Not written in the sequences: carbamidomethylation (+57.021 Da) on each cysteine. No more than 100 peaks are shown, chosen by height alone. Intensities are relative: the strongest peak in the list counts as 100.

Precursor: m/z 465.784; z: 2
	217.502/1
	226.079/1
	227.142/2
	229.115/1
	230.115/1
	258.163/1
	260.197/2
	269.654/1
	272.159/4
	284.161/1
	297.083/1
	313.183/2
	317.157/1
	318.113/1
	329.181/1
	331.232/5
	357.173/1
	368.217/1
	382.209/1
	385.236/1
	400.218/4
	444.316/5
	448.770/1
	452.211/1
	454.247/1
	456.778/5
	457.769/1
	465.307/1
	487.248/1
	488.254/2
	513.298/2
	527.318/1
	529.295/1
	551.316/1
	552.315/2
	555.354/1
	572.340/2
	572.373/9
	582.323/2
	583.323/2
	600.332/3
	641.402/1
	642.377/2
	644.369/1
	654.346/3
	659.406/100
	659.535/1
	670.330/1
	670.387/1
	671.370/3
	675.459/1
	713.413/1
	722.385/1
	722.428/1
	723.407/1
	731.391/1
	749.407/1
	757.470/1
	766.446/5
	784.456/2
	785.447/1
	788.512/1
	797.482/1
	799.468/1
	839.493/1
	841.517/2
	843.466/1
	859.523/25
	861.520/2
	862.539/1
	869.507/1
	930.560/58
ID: AK(lac)SQIALK - 0.75
Fragment matches:
- 260.197: y2
- 272.159: b2
- 329.181: SQI internal
- 331.232: y3
- 400.218: SQIA internal
- 444.316: y4
- 456.778: parent-H2O²⁺
- 487.248: b4
- 529.295: K(lac)SQI internal
- 555.354: y5-NH3
- 572.340: a5
- 572.373: y5
- 582.323: b5-H2O
- 600.332: b5
- 641.402: y6-H2O
- 642.377: y6-NH3
- 654.346: b6-NH3
- 659.406: y6
- 671.370: b6
- 766.446: b7-H2O
- 784.456: b7
- 841.517: y7-H2O
- 859.523: y7
- 930.560: parent

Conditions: Biological source: Mus musculus. Conditions of this sample: material: kidney. Proteins were subjected to digestion with trypsin. Instrument of acquisition: timsTOF Pro. Where isotope peaks gave a fragment's charge, it was converted to its singly charged m/z.